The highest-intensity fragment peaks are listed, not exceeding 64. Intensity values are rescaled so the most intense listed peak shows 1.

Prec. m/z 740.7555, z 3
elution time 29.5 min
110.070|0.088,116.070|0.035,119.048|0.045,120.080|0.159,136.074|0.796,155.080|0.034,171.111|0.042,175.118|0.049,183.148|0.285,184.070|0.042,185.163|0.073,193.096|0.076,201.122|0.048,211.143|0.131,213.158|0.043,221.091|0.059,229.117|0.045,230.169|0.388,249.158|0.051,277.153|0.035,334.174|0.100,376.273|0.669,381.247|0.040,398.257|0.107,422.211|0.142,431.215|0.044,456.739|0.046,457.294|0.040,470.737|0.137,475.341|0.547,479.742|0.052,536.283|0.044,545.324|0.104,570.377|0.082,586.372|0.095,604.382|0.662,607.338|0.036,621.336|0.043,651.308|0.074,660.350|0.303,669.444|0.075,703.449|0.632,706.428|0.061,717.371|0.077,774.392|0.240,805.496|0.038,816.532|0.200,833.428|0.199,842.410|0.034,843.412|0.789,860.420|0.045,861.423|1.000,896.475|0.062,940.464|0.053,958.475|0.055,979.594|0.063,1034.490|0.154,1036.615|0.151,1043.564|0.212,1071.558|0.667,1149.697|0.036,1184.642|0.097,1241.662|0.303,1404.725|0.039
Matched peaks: 120.08 = imm. F, 136.07 = imm. Y, 171.11 = internal IG, 183.15 = internal PI-CO, 185.16 = internal LV-CO, 193.10 = internal GY-CO, 201.12 = internal VE-CO, 211.14 = internal PI, 213.16 = internal LV, 221.09 = internal GY, 229.12 = internal VE, 230.17 = tag ion, 249.16 = internal YL-CO, 277.15 = internal YL, 334.17 = internal IGY, 376.27 = y1, 381.25 = internal PIIG, 398.26 = b2, 475.34 = y2, 545.32 = b3, 586.37 = y3-H2O, 604.38 = y3, 660.35 = b4, 703.45 = y4, 717.37 = b5, 774.39 = b6, 816.53 = y5, 833.43 = a7, 843.41 = b7-H2O, 861.42 = b7, 940.46 = b8-H2O, 958.48 = b8, 979.59 = y6, 1036.62 = y7, 1043.56 = a9, 1071.56 = b9, 1149.70 = y8, 1184.64 = b10, 1241.66 = b11, 1404.73 = b12
Interpretation: [TMT6plex]-PAFDGGSPIIGYLVEVK[TMT6plex] 99%
Modified residues: a TMT 6/10/11-plex tag on the N-terminus and a TMT 6/10/11-plex tag on K17
Monoisotopic mass: 2219.2608 Da
Mass error: -7.2 ppm
Matched intensity: 87%
Bonds covered: 15 of 16
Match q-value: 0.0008
Neutral mass: 2219.245 Da

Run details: Proteins were cut into peptides with trypsin. Spectra were acquired by HCD fragmentation.